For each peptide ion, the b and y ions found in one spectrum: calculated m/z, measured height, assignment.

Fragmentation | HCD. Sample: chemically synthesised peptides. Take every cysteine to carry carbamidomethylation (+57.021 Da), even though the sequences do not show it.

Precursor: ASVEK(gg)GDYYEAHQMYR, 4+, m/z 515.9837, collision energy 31
159.076 <400> b(2)
175.119 <240> y(1)
258.145 <110> b(3)
315.166 <90> b(5)^2+
338.182 <170> y(2)
367.674 <500> y(5)^2+
387.187 <40> b(4)
403.192 <370> y(6)^2+
467.714 <250> y(7)^2+
469.223 <380> y(3)
549.245 <619> y(8)^2+
558.916 <130> y(12)^3+
575.251 <30> b(14)^3+
597.281 <829> y(4)
630.777 <490> y(9)^2+
634.953 <60> y(14)^3+
688.290 <190> y(10)^2+
716.801 <999> y(11)^2+
734.340 <619> y(5)
801.374 <50> b(7)
805.377 <639> y(6)
837.870 <220> y(12)^2+
902.391 <80> y(13)^2+
934.420 <450> y(7)

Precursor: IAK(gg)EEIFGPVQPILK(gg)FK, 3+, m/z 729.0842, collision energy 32
147.113 <50> y(1)
185.128 <50> b(2)
294.181 <80> y(2)
427.266 <70> b(3)
430.274 <130> y(6)^2+
501.766 <20> b(8)^2+
536.319 <190> y(3)
550.293 <20> b(9)^2+
556.309 <40> b(4)
592.364 <30> y(9)^2+
649.403 <250> y(4)
685.352 <100> b(5)
762.487 <60> y(5)
798.436 <110> b(6)
859.540 <999> y(6)
945.504 <100> b(7)
987.599 <80> y(7)
1002.525 <220> b(8)
1183.720 <40> y(9)
1198.647 <50> b(10)
1240.741 <60> y(10)
1326.705 <30> b(11)
1387.810 <20> y(11)

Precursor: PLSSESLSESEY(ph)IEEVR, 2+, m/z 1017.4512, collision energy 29
175.119 <50> y(1)
211.144 <110> b(2)
274.187 <70> y(2)
298.176 <110> b(3)
403.230 <30> y(3)
514.251 <100> b(5)
532.273 <40> y(4)
601.283 <90> b(6)
645.357 <30> y(5)
888.386 <30> y(6)
1017.474 <999> b(10)
1104.461 <230> y(8)
1233.504 <80> y(9)
1320.536 <420> y(10)
1433.620 <40> y(11)
1502.630 <30> b(13)
1520.652 <120> y(12)
1736.726 <30> y(14)
1823.758 <40> y(15)

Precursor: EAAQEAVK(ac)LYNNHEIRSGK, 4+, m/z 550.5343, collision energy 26
147.113 <20> y(1)
201.087 <70> b(2)
272.124 <10> b(3)
400.183 <30> b(4)
435.222 <20> b(8)^2+
444.234 <60> y(11)^3+
447.267 <20> y(4)
491.764 <80> b(9)^2+
500.935 <350> y(12)^3+
527.773 <110> y(9)^2+
529.225 <20> b(5)
533.958 <380> y(13)^3+
557.637 <190> y(14)^3+
560.352 <20> y(5)
600.262 <120> b(6)
600.651 <90> y(15)^3+
609.305 <569> y(10)^2+
643.338 <60> y(16)^3+
665.847 <999> y(11)^2+
667.017 <50> y(17)^3+
689.394 <20> y(6)
699.331 <60> b(7)
750.900 <899> y(12)^2+
800.434 <190> y(13)^2+
826.453 <20> y(7)
835.952 <90> y(14)^2+
900.474 <120> y(15)^2+

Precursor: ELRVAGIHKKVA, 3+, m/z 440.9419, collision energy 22
189.123 <120> y(2)
243.134 <480> b(2)
291.690 <589> y(5)^2+
317.218 <40> y(3)
348.232 <50> y(6)^2+
376.742 <470> y(7)^2+
399.235 <310> b(3)
412.261 <20> y(8)^2+
438.756 <330> b(8)^2+
445.313 <509> y(4)
461.795 <40> y(9)^2+
498.303 <190> b(4)
502.804 <150> b(9)^2+
539.846 <20> y(10)^2+
566.851 <390> b(10)^2+
569.341 <120> b(5)
582.372 <669> y(5)
616.385 <350> b(11)^2+
626.362 <230> b(6)
695.456 <490> y(6)
739.446 <340> b(7)
752.478 <999> y(7)

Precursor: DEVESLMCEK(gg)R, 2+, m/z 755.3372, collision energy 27
175.119 <270> y(1)
245.077 <759> b(2)
344.145 <480> b(3)
417.257 <240> y(2)
560.220 <160> b(5)
583.768 <170> y(8)^2+
633.302 <470> y(9)^2+
673.304 <150> b(6)
706.330 <549> y(4)
837.371 <839> y(5)
950.455 <579> y(6)
1037.487 <999> y(7)
1166.529 <879> y(8)
1265.598 <160> y(9)

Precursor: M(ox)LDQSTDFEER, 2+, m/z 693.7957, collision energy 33
175.119 <270> y(1)
261.127 <669> b(2)
304.162 <410> y(2)
376.154 <420> b(3)
433.204 <180> y(3)
504.212 <100> b(4)
506.223 <10> y(8)^2+
580.273 <629> y(4)
591.244 <30> b(5)
695.299 <300> y(5)
796.347 <480> y(6)
883.379 <899> y(7)
1011.438 <569> y(8)
1126.465 <999> y(9)
1239.549 <130> y(10)

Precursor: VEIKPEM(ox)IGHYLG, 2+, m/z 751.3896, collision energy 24
229.118 <416> b(2)
342.202 <250> b(3)
575.800 <583> b(10)^2+
580.792 <166> y(10)^2+
637.334 <416> y(11)^2+
657.332 <999> b(11)^2+
713.874 <833> b(12)^2+
1032.482 <749> y(9)
1150.593 <83> b(10)
1160.577 <83> y(10)

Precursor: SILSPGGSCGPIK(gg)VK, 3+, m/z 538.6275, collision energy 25
147.113 <30> y(1)
201.123 <250> b(2)
246.181 <10> y(2)
314.207 <70> b(3)
349.732 <20> y(5)^2+
378.242 <20> y(6)^2+
401.239 <40> b(4)
458.258 <10> y(7)^2+
488.319 <20> y(3)
530.284 <20> y(9)^2+
558.795 <30> y(10)^2+
607.322 <999> y(11)^2+
650.838 <380> y(12)^2+
699.367 <10> b(8)
707.380 <380> y(13)^2+
755.477 <50> y(6)
915.508 <20> y(7)
1002.540 <10> y(8)
1059.562 <10> y(9)
1116.583 <20> y(10)
1213.636 <20> y(11)